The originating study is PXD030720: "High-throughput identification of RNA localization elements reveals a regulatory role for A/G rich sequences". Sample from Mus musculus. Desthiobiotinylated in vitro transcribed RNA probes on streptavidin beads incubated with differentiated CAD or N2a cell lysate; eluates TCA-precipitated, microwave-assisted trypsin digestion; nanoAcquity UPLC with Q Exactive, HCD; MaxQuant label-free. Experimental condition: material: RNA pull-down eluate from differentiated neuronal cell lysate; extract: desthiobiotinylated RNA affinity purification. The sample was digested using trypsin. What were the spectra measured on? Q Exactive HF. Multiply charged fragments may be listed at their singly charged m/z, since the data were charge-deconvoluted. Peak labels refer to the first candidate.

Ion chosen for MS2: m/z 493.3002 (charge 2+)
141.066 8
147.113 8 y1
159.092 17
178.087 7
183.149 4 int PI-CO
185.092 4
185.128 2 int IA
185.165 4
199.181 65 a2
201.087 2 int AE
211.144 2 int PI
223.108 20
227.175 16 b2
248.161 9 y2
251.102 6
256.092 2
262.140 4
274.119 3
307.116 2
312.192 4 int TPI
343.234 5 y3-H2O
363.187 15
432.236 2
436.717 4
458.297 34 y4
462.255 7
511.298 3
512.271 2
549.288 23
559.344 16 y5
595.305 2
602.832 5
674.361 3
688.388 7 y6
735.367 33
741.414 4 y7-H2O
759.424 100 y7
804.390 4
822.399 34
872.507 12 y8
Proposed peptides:
1. LIAETPITK [0.99]
Modified residues: none
Formula: C45H80N10O14
Precursor error: +0.3 ppm
Matched intensity: 57%
Backbone bonds with an ion: 7 of 8
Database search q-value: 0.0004
From protein: Gem-associated protein 5 (Gemin5, Q8BX17)
Location: 230-238
Precursor neutral mass: 984.586 Da
Order not fixed by the main ion series: P6-I7